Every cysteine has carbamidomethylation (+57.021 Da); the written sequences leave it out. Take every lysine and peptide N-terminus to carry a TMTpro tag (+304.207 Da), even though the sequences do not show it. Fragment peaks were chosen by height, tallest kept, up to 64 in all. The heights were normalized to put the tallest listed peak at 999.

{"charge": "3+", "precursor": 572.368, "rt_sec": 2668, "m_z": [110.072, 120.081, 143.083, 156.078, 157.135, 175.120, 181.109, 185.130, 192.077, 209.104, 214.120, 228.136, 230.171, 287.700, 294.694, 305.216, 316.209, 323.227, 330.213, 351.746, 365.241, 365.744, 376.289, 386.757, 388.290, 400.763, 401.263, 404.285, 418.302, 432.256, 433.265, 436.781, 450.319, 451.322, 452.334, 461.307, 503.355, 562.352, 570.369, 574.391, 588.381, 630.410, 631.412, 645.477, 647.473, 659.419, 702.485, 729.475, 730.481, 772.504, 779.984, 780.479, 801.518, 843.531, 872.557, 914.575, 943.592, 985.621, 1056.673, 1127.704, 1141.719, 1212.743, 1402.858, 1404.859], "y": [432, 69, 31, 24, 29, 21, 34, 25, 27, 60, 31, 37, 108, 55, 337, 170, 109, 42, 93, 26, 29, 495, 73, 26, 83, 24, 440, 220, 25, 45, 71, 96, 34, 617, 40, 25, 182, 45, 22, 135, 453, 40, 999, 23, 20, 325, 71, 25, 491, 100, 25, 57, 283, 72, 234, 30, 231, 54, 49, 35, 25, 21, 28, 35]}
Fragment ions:
mz,ion
451.322,y1+ +K
588.381,y2+ +H
294.694,y2++
659.419,y3+ +A
330.213,y3++
772.504,y4+ +L
386.757,y4++
914.575,y6+ +AA
985.621,y7+ +A
1212.743,y10+ +AGV
404.285,b1+ +V
503.355,b2+ +V
574.391,b3+ +A
631.412,b4+ +G
730.481,b5+ +V
801.518,b6+ +A
872.557,b7+ +A
943.592,b8+ +A
1056.673,b9+ +L
570.369,y2-H2O+
376.289,a1+
702.485,a5+
143.083,int(AA)
157.135,int(AL-CO)
181.109,int(AH-CO)
185.130,int(AL)
209.104,int(AH)
214.120,int(AAA)
228.136,int(VAG)
110.072,immonium H
305.216,cleaved tag
Putative peptide: VVAGVAAALAHK
Chance of being right: 0.99
Not ruled out: n/a
Formula: C66[13C]14H137N17[15N]4O19
Share of listed intensity explained: 72%
Bonds covered: 11 of 11
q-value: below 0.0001
Precursor neutral mass: 1714.082 Da

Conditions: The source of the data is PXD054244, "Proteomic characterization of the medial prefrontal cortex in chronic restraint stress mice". The sample material stems from Mus musculus. Conditions of this sample: material: medial prefrontal cortex. Digestion of the proteins employed trypsin. Measured on Orbitrap Fusion Lumos.